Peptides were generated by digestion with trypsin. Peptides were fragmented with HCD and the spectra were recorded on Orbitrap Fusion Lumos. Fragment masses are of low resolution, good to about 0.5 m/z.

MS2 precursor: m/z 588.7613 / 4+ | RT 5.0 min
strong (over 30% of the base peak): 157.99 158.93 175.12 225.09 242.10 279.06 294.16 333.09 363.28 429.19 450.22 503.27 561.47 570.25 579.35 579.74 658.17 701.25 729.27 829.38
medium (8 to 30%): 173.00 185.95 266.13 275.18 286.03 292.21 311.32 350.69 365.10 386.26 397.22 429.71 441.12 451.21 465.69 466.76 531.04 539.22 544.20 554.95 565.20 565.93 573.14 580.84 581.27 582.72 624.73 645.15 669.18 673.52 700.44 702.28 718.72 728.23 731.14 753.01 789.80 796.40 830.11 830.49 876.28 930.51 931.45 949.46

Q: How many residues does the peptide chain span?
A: It has 20 residues.

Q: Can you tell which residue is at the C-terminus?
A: K, lysine.

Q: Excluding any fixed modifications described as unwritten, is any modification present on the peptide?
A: Yes, as follows: carbamidomethylation on C5.

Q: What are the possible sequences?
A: YKGDC(cam)MHKTGDETELHSSEK
Certainty: 0.99

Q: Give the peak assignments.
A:
| m/z | ion |
|---|---|
| 175.12 | b3^2 |
| 275.18 | b2-17 |
| 292.21 | b2 |
| 294.16 | y5^2 |
| 363.28 | y3 |
| 450.22 | y4 |
| 451.21 | y4 13C |
| 561.47 | b9^2 |
| 700.44 | y6 |
| 731.14 | y13^2 |
| 829.38 | y7 |
| 930.51 | y8 |

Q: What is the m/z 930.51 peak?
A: m/z 930.51, ion y8, the last 8 residues (TELHSSEK), charge 1+.

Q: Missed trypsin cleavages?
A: Count: 2. Location: after K2 and K8.

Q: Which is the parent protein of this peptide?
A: Biorientation of chromosomes in cell division protein 1-like 1 (BOD1L1, Q8NFC6), residues 745 to 764.

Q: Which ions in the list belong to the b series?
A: b2, b3 and b9.